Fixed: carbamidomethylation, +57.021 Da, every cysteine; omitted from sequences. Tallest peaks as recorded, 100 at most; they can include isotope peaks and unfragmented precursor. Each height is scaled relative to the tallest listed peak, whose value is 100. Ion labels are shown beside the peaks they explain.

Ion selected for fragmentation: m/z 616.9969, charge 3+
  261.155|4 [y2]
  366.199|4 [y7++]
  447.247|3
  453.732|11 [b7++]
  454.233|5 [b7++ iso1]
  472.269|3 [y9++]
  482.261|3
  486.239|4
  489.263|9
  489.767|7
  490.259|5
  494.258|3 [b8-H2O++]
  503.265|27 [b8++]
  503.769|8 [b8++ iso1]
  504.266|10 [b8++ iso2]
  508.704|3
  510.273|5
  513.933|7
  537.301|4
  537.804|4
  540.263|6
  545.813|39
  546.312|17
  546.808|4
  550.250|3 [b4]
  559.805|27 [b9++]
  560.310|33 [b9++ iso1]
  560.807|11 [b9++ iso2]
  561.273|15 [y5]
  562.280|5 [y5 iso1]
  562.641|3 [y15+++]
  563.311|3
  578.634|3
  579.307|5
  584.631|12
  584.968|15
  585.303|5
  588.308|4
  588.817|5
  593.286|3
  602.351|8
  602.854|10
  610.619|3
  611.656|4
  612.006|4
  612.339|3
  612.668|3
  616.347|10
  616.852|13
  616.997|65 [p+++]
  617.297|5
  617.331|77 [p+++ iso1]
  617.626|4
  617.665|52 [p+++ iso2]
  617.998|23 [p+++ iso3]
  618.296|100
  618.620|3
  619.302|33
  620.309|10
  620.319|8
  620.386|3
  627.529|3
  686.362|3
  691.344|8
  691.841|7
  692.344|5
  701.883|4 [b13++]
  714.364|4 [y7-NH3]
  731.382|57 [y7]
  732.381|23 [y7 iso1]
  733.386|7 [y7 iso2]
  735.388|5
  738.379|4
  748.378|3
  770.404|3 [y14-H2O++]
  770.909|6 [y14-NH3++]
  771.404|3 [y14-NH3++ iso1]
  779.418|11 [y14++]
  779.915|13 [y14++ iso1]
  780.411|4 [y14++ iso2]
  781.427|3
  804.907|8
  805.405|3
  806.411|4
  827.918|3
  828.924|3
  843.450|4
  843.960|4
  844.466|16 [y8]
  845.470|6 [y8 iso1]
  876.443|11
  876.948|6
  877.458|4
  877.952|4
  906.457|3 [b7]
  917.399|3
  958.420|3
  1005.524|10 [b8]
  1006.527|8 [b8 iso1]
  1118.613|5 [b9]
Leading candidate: YKEEKLDVILGGGWNK (99%)
Mods: none | Elemental formula: C85H133N21O25 | Calculated monoisotopic mass: 1847.9781 Da | Precursor error: -5.0 ppm | Explained intensity: 53% | Bonds covered: 9 of 15 | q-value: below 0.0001

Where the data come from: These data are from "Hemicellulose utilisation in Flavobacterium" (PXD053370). Source organism: Flavobacterium sp. F52. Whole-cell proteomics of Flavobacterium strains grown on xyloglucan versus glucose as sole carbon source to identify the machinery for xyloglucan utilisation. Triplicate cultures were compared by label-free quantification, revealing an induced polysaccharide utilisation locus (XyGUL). Experimental condition: strain: DSM2064 (UW101); material: whole cells; medium: minimal A medium with glucose. The digest was prepared with trypsin. Instrument for these spectra: Orbitrap Fusion.